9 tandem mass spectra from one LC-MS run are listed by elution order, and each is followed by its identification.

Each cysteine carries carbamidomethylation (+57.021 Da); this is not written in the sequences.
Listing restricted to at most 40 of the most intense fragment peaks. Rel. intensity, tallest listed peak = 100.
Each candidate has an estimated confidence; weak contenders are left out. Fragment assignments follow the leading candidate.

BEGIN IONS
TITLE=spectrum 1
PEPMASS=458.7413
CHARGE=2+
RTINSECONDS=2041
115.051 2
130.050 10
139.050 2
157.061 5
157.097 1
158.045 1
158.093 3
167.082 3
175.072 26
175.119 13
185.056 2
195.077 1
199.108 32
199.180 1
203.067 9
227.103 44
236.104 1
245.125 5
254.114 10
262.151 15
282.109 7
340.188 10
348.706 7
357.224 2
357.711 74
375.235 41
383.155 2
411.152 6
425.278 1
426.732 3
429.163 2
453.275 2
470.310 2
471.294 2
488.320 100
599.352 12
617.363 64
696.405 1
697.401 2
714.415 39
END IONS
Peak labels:
ion	m/z
y_1-NH3	158.09
a_2	175.07
y_1	175.12
b_2-H2O	185.06
PE-CO internal	199.11
b_2	203.07
PE internal	227.10
y_2-NH3	245.13
y_2	262.15
b_3-H2O	282.11
PEI internal	340.19
y_6-H2O^2	348.71
y_3-H2O	357.22
y_6^2	357.71
y_3	375.24
b_4-H2O	411.15
b_4	429.16
PEIL internal	453.28
y_4-H2O	470.31
y_4-NH3	471.29
y_4	488.32
y_5-H2O	599.35
y_5	617.36
y_6-H2O	696.41
y_6	714.42
ID: DSPEILSR
Reliability: firm
Calculated mass: 915.4662 Da

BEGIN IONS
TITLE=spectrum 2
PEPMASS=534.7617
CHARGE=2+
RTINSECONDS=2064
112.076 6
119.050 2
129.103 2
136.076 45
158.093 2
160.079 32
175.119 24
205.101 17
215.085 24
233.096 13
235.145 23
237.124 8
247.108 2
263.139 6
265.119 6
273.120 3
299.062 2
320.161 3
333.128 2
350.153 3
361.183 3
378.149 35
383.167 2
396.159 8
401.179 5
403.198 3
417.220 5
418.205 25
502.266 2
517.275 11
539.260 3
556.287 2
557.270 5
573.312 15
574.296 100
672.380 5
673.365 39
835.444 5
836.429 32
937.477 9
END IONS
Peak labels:
ion	m/z
immonium Y	136.08
y_1-NH3	158.09
y_1	175.12
a_2	205.10
b_2-H2O	215.09
b_2	233.10
YV-CO internal	235.15
TY-CO internal	237.12
TY-H2O internal	247.11
YV internal	263.14
TY internal	265.12
y_2-NH3	273.12
YVG internal	320.16
y_3	361.18
b_3-H2O	378.15
b_3	396.16
y_4-NH3	401.18
y_4	418.21
y_5	517.28
y_6-NH3	557.27
y_6	574.30
y_7	673.37
y_8	836.43
y_9	937.48
ID: MTYVGVGAN(deam)R
Reliability: firm
Calculated mass: 1067.5070 Da

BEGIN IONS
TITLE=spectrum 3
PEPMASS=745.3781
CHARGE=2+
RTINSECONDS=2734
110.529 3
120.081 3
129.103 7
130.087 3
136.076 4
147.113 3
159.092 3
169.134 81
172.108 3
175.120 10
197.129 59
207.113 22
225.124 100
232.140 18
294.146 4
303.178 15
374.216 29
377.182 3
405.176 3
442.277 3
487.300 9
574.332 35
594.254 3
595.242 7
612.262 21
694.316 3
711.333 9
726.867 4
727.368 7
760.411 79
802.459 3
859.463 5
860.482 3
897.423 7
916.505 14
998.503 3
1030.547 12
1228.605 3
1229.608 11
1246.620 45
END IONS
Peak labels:
ion	m/z
a_1	129.10
immonium W	159.09
y_1	175.12
y_2	232.14
y_3	303.18
y_4	374.22
y_5	487.30
y_6	574.33
y_7	760.41
y_9	916.51
y_10	1030.55
y_12-H2O	1228.61
y_12	1246.62
ID: (carb)-ISSENGVWSIAAGR
Reliability: firm
Calculated mass: 1488.7321 Da

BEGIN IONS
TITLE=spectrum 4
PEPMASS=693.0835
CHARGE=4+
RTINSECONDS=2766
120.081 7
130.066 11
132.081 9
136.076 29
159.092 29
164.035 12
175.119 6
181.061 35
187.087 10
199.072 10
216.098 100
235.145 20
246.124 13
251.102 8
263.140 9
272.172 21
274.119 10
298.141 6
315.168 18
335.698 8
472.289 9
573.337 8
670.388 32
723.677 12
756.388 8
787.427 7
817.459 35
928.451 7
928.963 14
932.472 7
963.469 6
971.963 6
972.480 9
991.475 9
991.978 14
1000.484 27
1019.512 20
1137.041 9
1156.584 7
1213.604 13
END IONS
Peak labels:
ion	m/z
immonium F	120.08
immonium Y	136.08
immonium W	159.09
y_1	175.12
b_2-NH3	199.07
b_2	216.10
VY-CO internal	235.15
SW-CO internal	246.12
YS internal	251.10
VY internal	263.14
y_2	272.17
SW internal	274.12
b_3-NH3	298.14
b_3	315.17
y_6^2	335.70
y_4	472.29
y_5	573.34
y_6	670.39
y_14^2	756.39
y_7	817.46
y_17-H2O^2	928.45
y_17-NH3^2	928.96
y_8	932.47
y_18-H2O^2	971.96
y_18-NH3^2	972.48
y_19-H2O^2	1000.48
y_9	1019.51
y_21-H2O^2	1137.04
y_10	1156.58
y_11	1213.60
ID: SQVYSWGSNTFGQLGHSDFPTTVPR isolated at M+1
Reliability: good
Calculated mass: 2767.2990 Da

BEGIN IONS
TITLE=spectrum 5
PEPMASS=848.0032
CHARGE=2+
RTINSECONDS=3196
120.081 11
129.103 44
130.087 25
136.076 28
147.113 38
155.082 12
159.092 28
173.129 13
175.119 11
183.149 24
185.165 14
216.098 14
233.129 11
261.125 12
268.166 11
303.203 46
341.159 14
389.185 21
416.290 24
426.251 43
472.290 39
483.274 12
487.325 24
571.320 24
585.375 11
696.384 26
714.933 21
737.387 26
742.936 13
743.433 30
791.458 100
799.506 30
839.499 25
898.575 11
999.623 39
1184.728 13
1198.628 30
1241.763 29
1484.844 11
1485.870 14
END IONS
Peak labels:
ion	m/z
y_1-H2O	129.10
y_1-NH3	130.09
y_1	147.11
PG internal	155.08
immonium W	159.09
a_2	183.15
b_3	268.17
y_3	303.20
PGW internal	341.16
y_4	416.29
y_5	487.33
b_7	696.38
y_15^2	742.94
y_16^2	791.46
y_8	799.51
y_9	898.58
y_10	999.62
y_13	1241.76
ID: LPGWGGKTVLQAALGVK
Reliability: firm
Calculated mass: 1693.9879 Da

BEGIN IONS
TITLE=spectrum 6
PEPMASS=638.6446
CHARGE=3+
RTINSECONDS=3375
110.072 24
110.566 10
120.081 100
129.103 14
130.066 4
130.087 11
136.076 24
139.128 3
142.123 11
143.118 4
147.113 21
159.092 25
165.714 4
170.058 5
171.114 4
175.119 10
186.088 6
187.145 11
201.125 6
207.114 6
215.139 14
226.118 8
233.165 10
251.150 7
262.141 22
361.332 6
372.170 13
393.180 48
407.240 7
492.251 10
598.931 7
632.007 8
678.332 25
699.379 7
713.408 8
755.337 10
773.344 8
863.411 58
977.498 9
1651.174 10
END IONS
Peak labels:
ion	m/z
immonium F	120.08
y_1-H2O	129.10
y_1-NH3	130.09
IG-CO internal	143.12
y_1	147.11
immonium W	159.09
IG internal	171.11
GQ internal	186.09
a_2	187.15
b_2	215.14
y_2	262.14
GQW internal	372.17
y_3	393.18
y_4	492.25
y_5	678.33
b_8-H2O	773.34
y_7	863.41
ID: LTSSSPSMFIGQWVMDK
Reliability: good
Calculated mass: 1912.9063 Da

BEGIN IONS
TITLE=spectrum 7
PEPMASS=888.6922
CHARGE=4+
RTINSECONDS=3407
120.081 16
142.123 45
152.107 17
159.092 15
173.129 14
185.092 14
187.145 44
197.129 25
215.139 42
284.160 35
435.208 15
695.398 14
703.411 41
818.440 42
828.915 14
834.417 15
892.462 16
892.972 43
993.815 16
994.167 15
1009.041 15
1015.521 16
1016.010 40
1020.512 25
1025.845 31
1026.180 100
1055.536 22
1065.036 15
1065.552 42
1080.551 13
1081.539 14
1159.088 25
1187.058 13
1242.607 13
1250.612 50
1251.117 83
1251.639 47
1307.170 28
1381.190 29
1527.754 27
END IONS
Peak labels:
ion	m/z
immonium F	120.08
immonium W	159.09
a_2	187.15
b_2-H2O	197.13
b_2	215.14
b_3-H2O	284.16
y_6	703.41
y_7	818.44
y_16^2	892.46
y_16^2 13C	892.97
y_18^2	1015.52
y_27^3	1025.85
y_27^3 13C	1026.18
y_19^2	1065.04
y_9	1080.55
y_22^2	1250.61
y_22^2 13C	1251.12
y_23^2	1307.17
y_14	1527.75
ID: LTSSSPSMFIGQWVMDKKAGYGVFDDITRGEK isolated at M+1
Reliability: good
Calculated mass: 3549.7272 Da

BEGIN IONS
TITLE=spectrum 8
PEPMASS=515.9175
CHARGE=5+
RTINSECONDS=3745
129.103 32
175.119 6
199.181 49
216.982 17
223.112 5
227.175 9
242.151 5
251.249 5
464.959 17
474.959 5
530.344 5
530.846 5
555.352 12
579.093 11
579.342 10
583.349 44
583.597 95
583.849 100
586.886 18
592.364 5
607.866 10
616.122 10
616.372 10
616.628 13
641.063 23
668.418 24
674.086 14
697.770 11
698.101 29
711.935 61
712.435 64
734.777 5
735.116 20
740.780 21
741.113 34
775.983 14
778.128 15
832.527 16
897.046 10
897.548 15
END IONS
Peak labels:
ion	m/z
y_1	175.12
a_2	199.18
b_2	227.18
y_11^3	474.96
y_8^2	530.34
y_8^2 13C	530.85
y_13^3	555.35
y_9^2	586.89
y_15^3	641.06
y_10^2	668.42
y_16^3	674.09
y_17^3	697.77
y_17^3 13C	698.10
y_11^2	711.94
y_11^2 13C	712.44
y_18^3	740.78
y_18^3 13C	741.11
y_12^2	775.98
y_13^2	832.53
y_14^2	897.05
y_14^2 13C	897.55
ID: LLQEAVKEIKSYLKRIFQLVR isolated at M+1
Reliability: good
Calculated mass: 2573.5421 Da

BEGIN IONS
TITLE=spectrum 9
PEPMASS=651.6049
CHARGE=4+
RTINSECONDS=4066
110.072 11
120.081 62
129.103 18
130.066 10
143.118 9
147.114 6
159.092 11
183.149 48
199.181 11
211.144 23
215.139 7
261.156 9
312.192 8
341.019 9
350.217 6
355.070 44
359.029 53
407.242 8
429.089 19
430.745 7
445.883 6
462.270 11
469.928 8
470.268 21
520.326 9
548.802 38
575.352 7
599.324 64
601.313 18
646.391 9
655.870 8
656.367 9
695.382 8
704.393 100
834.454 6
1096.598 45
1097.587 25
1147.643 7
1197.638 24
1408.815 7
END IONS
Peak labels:
ion	m/z
immonium H	110.07
immonium F	120.08
y_1-H2O	129.10
a_2	143.12
y_1	147.11
immonium W	159.09
PI-CO internal	183.15
PI internal	211.14
IT internal	215.14
y_3	261.16
PIT internal	312.19
LVH internal	350.22
b_4	407.24
y_13^3	469.93
b_5	520.33
y_10^2	548.80
y_11^2	599.32
y_6	601.31
y_12^2	655.87
y_12^2 13C	656.37
b_13-NH3^2	695.38
y_13^2	704.39
b_7	834.45
y_10	1096.60
y_11	1197.64
ID: GLVHIWQAGSFPITPERLPGWGGK
Reliability: good
Calculated mass: 2602.3809 Da

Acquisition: Material from Homo sapiens was analysed. The digest was prepared with trypsin. Peptide fragmentation: HCD.